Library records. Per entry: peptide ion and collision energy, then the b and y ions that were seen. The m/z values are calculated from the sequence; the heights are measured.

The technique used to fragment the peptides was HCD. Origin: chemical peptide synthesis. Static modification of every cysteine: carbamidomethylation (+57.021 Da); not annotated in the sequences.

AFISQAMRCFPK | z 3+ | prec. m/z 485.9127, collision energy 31
147.113 4 y1
219.113 18 b2
244.166 21 y2
332.197 1 b3
391.234 1 y3
419.229 1 b4
419.707 1 y6++
455.225 3 y7++
519.255 9 y8++
551.265 1 y4
562.771 76 y9++
619.313 100 y10++
692.847 12 y11++
707.366 2 y5
838.406 3 y6
909.443 7 y7
1037.502 3 y8
1124.534 5 y9

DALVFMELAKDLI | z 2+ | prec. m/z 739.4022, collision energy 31
132.102 15 y1
187.071 36 b2
245.186 10 y2
300.155 100 b3
399.224 25 b4
488.308 24 y4
546.292 7 b5
559.345 14 y5
672.429 11 y6
677.333 2 b6
801.472 11 y7
806.375 6 b7
919.459 5 b8
932.512 10 y8
990.496 5 b9
1079.581 22 y9
1178.649 3 y10
1233.618 34 b11
1346.702 2 b12

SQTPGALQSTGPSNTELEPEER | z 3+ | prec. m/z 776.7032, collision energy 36
175.119 26 y1
216.098 58 b2
304.162 29 y2
317.146 17 b3
530.257 100 y4
542.257 7 b6
659.299 22 y5
772.384 42 y6
901.426 20 y7
1002.474 27 y8
1116.517 7 y9
1203.549 10 y10
1300.602 8 y11
1357.623 6 y12

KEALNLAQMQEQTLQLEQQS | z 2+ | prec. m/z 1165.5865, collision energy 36
106.050 16 y1
234.108 100 y2
258.145 21 b2
329.182 31 b3
362.167 80 y3
442.266 51 b4
491.210 17 y4
556.309 35 b5
564.298 9 b10++
604.294 20 y5
628.819 10 b11++
669.393 82 b6
692.848 10 b12++
732.352 23 y6
740.430 86 b7
743.372 37 b13++
799.914 8 b14++
845.436 8 y7
863.943 9 b15++
868.489 71 b8
920.485 14 b16++
999.529 51 b9
1127.588 36 b10
1256.630 28 b11
1384.689 12 b12

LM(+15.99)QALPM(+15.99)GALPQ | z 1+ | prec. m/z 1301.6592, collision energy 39
147.076 13 y1
244.129 100 y2
261.127 66 b2
357.213 13 y3
389.185 92 b3
460.222 58 b4
573.307 4 b5
670.359 1 b6
729.360 4 y7
945.453 1 b9